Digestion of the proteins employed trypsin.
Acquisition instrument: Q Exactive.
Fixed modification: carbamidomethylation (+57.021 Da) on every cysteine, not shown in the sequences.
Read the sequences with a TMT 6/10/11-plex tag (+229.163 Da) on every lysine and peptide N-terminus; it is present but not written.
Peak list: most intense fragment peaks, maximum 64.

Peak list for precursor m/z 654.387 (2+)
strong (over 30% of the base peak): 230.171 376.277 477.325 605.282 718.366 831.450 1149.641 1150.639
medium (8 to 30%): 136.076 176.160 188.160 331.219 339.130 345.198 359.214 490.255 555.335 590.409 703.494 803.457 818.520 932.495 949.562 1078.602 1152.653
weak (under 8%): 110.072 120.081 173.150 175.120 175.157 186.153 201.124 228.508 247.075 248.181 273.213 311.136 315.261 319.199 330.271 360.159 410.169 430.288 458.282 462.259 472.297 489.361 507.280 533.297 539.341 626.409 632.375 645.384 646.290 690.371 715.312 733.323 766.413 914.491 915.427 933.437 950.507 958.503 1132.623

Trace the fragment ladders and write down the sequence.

The precursor at m/z 654.387, charge 2+, has a neutral mass of 1306.759 Da.

y ladder, read from the C-terminal end, beginning with water plus a proton (19.018):
y1 376.277: +357.259 = K(+229.16)
y2 477.325: +101.048 = T
y3 590.409: +113.084 = L/I
y4 703.494: +113.085 = L/I
y5 818.520: +115.026 = D
y6 949.562: +131.042 = M
From the end of the y ladder to the whole peptide (MH+): 358.20 = E with the terminal +229.16

b series (read from the N-terminus; start 1.007, a proton):
b1 359.214: +358.207 = E with the terminal +229.16
b2 490.255: +131.041 = M
b3 605.282: +115.027 = D
b4 718.366: +113.084 = L/I
b5 831.450: +113.084 = L/I
b6 932.495: +101.045 = T
(MH+ - H2O) less the final b ion: 357.26 = K(+229.16)

It matches EMDLITK, which is 1306.757 Da by calculation. The masses do not tell L from I, so that choice is not read from the ladders.

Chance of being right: 0.99
Peak identities: 230.17 = tag ion, 605.28 = b3, 718.37 = b4, 376.28 = y1, 477.33 = y2, 831.45 = b5, 359.21 = b1, 703.49 = y4, 590.41 = y3, 331.22 = a1, 949.56 = y6, 490.26 = b2, 818.52 = y5, 932.50 = b6, 803.46 = a5, 645.38 = precursor-H2O^2, 914.49 = b6-H2O, 462.26 = a2, 690.37 = a4, 247.08 = internal MD, 360.16 = internal MDL